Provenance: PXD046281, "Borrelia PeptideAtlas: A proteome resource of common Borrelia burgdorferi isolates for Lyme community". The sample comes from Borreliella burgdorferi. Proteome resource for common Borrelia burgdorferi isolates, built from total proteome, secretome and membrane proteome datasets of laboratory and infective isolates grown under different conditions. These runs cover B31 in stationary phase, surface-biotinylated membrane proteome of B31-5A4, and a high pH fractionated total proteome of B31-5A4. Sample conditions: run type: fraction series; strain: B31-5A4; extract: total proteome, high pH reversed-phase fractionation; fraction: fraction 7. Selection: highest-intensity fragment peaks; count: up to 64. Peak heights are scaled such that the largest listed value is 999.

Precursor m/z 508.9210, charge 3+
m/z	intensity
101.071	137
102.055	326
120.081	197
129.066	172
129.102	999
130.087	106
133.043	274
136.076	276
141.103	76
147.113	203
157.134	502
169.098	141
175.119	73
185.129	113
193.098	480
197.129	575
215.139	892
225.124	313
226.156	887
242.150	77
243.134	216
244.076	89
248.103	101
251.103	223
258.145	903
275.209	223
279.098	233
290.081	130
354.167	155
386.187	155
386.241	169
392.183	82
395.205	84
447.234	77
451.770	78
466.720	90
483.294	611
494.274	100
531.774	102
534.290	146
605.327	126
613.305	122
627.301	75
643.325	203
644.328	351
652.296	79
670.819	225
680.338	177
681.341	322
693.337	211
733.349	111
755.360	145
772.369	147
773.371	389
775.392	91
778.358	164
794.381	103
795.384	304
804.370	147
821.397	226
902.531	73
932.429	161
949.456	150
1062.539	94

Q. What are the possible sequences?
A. AIDYLQQGNSC[Carbamidomethyl]KK
ID confidence: near certain

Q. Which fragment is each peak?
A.
- 101.071: imm(Q)
- 129.102: y1-H2O
- 130.087: y1-NH3
- 133.043: imm(C(cam))
- 136.076: imm(Y)
- 147.113: y1
- 157.134: a2
- 185.129: b2
- 275.209: y2
- 466.720: y8-NH3++
- 531.774: y9++
- 613.305: y10++
- 670.819: y11++
- 693.337: y6
- 804.370: y7-NH3
- 821.397: y7
- 932.429: y8-NH3
- 949.456: y8
- 1062.539: y9

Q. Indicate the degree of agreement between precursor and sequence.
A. Against the calculated m/z of 508.9207, the error is +0.6 ppm.

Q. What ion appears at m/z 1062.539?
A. What appears at m/z 1062.539 is y9, namely the last 9 residues (LQQGNSCKK), charge 1+.

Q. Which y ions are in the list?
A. y1, y2, y6, y7, y8, y9, y10 and y11.

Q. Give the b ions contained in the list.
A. b2.